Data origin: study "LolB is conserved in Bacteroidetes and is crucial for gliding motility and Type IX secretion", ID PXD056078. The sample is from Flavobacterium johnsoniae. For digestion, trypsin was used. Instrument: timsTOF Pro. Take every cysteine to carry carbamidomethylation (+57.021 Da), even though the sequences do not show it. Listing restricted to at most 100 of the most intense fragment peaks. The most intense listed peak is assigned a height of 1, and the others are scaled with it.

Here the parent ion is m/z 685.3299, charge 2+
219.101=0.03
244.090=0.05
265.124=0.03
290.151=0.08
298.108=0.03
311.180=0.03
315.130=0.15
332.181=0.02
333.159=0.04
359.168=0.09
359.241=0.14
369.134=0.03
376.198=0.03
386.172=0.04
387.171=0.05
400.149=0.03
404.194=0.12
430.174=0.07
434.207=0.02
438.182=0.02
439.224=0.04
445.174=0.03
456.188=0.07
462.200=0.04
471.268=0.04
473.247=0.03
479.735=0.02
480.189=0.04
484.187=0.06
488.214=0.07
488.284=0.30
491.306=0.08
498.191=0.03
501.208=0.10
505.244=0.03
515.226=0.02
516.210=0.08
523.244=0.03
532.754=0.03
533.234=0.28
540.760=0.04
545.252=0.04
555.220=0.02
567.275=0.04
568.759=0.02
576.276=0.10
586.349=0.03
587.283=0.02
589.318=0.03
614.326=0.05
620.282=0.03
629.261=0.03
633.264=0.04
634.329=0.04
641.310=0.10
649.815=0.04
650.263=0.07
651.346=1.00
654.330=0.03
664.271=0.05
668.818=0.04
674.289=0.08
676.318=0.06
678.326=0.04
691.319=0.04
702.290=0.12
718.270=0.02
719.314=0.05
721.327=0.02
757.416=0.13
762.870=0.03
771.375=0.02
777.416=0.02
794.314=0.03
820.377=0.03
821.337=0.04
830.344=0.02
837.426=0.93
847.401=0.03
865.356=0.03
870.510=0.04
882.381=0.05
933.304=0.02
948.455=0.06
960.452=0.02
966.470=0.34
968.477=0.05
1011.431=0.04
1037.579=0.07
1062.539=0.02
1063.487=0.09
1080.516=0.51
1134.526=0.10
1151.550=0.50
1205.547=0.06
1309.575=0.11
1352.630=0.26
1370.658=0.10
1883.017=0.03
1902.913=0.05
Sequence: AFANEWYEIAR
Reliability: 0.99
Also possible: none found
Explained intensity: 65%; Bond coverage: 8 of 10; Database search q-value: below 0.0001; Observed mass: 1368.645 Da
Ions assigned:
b3	290.151
ANE internal	315.130
FAN internal	333.159
y3	359.241
a4	376.198
b4-NH3	387.171
b4	404.194
NEW internal	430.174
FANE internal	462.200
y4	488.284
ANEW internal	501.208
a5	505.244
b5-H2O	515.226
b5-NH3	516.210
b5	533.234
y8++	540.760
y9-H2O++	567.275
y9++	576.276
y10++	649.815
y5	651.346
a6	691.319
b6-NH3	702.290
b6	719.314
y6	837.426
b7-NH3	865.356
b7	882.381
y7-H2O	948.455
y7	966.470
b8	1011.431
y8-NH3	1063.487
y8	1080.516
y9-NH3	1134.526
y9	1151.550